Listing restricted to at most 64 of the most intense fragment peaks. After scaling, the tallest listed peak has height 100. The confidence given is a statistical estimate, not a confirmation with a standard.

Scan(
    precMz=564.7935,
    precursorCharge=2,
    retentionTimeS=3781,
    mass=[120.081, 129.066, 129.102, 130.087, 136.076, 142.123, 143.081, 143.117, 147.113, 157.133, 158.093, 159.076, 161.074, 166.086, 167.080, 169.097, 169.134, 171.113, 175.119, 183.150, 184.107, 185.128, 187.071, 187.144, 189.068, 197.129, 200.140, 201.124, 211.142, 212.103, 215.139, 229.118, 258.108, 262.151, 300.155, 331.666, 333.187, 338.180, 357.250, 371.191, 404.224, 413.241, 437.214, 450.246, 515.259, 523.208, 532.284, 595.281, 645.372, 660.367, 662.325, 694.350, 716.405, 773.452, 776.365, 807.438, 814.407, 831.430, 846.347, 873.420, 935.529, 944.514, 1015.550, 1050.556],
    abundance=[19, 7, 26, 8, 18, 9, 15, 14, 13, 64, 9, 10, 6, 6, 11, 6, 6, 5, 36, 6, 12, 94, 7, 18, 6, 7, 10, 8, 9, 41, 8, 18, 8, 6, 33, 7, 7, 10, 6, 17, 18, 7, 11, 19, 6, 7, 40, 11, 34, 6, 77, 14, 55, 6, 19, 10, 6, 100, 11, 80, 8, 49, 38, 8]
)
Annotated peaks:
175.119: y1+ +R
450.246: y3+ +QF
662.325: y5+ +PD
331.666: y5++
776.365: y6+ +N
873.420: y7+ +P
437.214: y7++
143.081: b2+ +AA
158.093: y1-NH3+
120.081: immonium F
Peptide call: AALPNPDQFR (almost certain, 99%)
Formula: C50H77N15O15
Mass error: +0.1 ppm
Intensity explained: 23%
Bond coverage: 6 of 9
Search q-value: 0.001
Protein match: DUF2880 domain-containing protein (Rmet_4124, Q1LFT5)
Measured neutral mass: 1127.572 Da
Order taken from the database: P6-D7, Q8-F9
Likely co-fragmented peptide: LTGLEQDKIVQEYR (3+, m/z 564.64): b2+ 215.139, y2+ 338.180, y4+ 595.281, y5+ 694.350, y6+ 807.438, y7+ 935.529, y8+ 1050.556

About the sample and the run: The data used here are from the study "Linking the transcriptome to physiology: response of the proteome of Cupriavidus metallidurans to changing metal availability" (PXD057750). Sample organism: Cupriavidus metallidurans CH34. Sample conditions: medium: Tris-buffered mineral salt medium with sodium gluconate. The protease here was trypsin. The spectra come from Orbitrap Exploris 480, and fragmentation was by HCD.